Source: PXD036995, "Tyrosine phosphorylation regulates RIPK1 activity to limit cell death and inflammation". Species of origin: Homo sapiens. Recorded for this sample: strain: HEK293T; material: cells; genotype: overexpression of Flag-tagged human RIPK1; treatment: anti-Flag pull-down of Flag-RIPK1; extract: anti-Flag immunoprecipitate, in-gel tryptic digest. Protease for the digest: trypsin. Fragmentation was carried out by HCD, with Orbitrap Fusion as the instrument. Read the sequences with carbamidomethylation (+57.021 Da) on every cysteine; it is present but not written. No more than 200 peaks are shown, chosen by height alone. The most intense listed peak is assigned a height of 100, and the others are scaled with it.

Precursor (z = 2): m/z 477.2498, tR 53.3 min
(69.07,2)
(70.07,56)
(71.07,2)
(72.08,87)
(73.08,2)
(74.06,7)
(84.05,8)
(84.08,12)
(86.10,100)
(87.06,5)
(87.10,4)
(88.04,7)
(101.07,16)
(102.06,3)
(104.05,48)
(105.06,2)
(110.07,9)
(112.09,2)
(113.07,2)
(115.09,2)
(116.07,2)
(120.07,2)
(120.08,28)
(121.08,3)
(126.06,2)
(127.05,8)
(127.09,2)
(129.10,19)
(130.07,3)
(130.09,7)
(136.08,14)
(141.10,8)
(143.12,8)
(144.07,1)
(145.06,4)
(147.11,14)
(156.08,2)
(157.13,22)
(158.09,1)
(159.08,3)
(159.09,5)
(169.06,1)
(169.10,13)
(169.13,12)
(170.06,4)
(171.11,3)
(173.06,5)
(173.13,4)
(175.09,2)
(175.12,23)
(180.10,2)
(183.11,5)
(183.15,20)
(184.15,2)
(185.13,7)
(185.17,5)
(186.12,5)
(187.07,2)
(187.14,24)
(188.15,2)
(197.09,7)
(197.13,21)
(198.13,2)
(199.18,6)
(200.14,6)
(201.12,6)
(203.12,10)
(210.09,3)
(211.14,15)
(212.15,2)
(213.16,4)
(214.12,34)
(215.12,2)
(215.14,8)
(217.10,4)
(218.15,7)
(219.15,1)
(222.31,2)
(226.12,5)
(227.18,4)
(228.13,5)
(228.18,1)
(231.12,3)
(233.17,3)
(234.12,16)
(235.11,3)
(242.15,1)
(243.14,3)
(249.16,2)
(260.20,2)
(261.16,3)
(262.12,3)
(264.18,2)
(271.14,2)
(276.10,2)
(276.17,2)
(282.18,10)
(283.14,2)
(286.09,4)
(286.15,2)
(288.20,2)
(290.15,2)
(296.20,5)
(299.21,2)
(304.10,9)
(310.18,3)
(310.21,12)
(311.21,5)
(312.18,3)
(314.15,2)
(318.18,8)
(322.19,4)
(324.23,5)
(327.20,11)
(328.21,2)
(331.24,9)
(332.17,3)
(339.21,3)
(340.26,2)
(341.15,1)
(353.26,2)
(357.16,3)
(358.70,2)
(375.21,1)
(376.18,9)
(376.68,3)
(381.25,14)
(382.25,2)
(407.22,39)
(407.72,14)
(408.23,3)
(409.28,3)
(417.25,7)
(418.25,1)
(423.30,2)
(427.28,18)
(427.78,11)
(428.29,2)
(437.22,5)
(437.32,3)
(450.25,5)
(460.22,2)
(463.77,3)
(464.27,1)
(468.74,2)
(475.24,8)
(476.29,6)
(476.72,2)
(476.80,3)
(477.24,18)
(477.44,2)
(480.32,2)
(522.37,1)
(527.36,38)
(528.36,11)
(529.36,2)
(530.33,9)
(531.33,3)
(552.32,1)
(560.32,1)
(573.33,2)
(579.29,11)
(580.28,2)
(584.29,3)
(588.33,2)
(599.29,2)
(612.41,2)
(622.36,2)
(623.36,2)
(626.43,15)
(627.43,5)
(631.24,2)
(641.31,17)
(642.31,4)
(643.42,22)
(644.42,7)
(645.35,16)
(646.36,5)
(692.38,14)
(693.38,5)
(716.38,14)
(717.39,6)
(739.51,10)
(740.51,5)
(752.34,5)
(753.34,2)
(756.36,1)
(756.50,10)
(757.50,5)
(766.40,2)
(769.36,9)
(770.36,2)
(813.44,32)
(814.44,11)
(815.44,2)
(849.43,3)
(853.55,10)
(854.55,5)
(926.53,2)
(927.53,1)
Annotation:
84.05,Imm-Q-17
86.10,Imm-L/I
87.10,Imm-L/I M+1
88.04,Imm-D
101.07,Imm-Q
112.09,Imm-R-17
120.08,Imm-F
121.08,Imm-F M+1
157.13,a2
158.09,y1-17
175.12,y1
185.13,b2
290.15,y2
376.18,y6-18^2+
376.68,y6-18^2+ M+1
437.22,y3
468.74,parent-17^2+
584.29,y4
641.31,y5
642.31,y5 M+1
752.34,y6-17
Proposed sequence: ALQGFFDR - 0.98
Calculated monoisotopic mass: 952.4767 Da; Precursor error: +8.8 ppm; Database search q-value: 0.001; Protein match: Kanadaptin (SLC4A1AP, Q9BWU0); Residues whose order the peaks leave open: A1-L2